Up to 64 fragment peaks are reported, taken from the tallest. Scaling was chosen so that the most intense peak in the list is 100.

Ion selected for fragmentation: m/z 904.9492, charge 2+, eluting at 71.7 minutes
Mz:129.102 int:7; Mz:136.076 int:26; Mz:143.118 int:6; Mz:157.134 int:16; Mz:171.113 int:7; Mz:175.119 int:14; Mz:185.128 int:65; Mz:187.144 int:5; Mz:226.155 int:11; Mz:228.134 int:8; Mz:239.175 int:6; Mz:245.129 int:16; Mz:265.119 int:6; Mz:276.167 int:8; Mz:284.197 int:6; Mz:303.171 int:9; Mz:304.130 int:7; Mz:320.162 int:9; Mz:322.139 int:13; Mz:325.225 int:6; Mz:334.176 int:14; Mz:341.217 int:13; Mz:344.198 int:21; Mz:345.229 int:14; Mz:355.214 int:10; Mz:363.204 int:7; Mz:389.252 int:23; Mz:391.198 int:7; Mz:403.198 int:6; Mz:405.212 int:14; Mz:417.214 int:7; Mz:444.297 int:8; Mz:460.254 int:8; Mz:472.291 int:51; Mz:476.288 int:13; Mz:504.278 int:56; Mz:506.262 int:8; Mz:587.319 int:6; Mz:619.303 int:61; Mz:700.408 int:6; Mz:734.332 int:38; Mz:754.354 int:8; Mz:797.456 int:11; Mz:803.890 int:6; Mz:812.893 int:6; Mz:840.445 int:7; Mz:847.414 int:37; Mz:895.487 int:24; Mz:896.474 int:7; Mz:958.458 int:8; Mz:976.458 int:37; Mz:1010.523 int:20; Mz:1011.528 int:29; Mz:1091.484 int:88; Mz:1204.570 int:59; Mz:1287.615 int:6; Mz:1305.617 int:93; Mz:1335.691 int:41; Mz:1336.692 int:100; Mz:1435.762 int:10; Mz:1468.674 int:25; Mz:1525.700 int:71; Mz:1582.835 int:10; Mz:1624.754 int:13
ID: LAVGYTLDELDN[+0.9840]DITR [98%]
Modifications: deamidation on N12; Monoisotopic mass: 1807.8840 Da; Explained intensity: 64%; From protein: Carbamoyl phosphate synthase large chain (carB, A1B380); Measured neutral mass: 1807.884 Da
Fragment annotation: y1 at 175.12; y2 at 276.17; y3 at 389.25; y5 at 619.30; y6 at 734.33; y7 at 847.41; y8 at 976.46; y9 at 1091.48; y10 at 1204.57; y12 at 1468.67; y13 at 1525.70; y14 at 1624.75; y14++ at 812.89; b2 at 185.13; b3 at 284.20; b4 at 341.22; b5 at 504.28; b12 at 1305.62; y13-H2O++ at 754.35; y14-H2O++ at 803.89; b6-H2O at 587.32; b7-H2O at 700.41; b12-H2O at 1287.62; a2 at 157.13; a5 at 476.29; int AV-CO at 143.12; int AV at 171.11; int AVG at 228.13; int YT at 265.12; int GYT-H2O at 304.13; int VGY at 320.16; int GYT at 322.14; int AVGY at 391.20; imm(Y) at 136.08

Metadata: Taxonomy: Paracoccus denitrificans SD1. Conditions of this sample: material: cells. The protease used was trypsin. Setup: Orbitrap Exploris 480, HCD.